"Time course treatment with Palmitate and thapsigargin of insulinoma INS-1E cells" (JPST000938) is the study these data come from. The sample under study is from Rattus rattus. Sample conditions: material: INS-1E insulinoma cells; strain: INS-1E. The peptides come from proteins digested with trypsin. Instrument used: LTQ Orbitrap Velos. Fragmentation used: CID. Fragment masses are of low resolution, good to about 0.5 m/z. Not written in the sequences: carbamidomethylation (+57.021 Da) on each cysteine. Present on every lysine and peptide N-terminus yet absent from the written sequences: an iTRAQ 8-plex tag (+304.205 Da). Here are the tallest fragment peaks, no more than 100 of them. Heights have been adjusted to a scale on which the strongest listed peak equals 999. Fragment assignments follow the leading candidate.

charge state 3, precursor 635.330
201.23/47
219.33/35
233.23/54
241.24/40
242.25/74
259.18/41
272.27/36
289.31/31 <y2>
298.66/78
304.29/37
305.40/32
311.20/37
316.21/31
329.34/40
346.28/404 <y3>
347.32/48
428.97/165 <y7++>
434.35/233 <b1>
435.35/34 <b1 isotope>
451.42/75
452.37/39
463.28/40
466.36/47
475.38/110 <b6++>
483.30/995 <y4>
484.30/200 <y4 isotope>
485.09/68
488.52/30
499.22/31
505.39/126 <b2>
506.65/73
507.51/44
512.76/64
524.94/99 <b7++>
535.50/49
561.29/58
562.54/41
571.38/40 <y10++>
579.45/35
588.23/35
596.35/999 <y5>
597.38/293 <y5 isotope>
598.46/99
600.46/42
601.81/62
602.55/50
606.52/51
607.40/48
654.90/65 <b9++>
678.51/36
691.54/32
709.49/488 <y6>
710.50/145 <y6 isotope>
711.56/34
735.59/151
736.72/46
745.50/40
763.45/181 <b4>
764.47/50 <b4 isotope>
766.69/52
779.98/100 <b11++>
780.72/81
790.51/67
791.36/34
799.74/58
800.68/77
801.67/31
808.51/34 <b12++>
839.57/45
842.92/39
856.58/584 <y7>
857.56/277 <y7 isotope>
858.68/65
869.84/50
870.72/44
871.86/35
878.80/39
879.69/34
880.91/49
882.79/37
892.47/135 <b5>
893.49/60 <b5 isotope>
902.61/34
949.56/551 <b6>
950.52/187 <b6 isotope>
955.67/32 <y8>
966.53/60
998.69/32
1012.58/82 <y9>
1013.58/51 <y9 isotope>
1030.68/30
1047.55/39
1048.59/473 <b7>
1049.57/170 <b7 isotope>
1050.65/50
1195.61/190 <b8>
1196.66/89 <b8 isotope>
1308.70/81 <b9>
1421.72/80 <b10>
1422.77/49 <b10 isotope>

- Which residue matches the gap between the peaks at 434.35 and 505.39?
  The gap amounts to 71.04; the matching residue is alanine (A) at residue mass 71.04.

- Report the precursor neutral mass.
  First m/z − 1.00728, then × 3: 1902.968 Da.

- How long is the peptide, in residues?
  It has 14 residues.

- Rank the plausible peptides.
  EAEEEGVFILHGNR [0.99]

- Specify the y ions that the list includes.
  y2, y3, y4, y5, y6, y7, y8, y9 and y10.

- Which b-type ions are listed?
  b1, b2, b4, b5, b6, b7, b8, b9, b10, b11 and b12.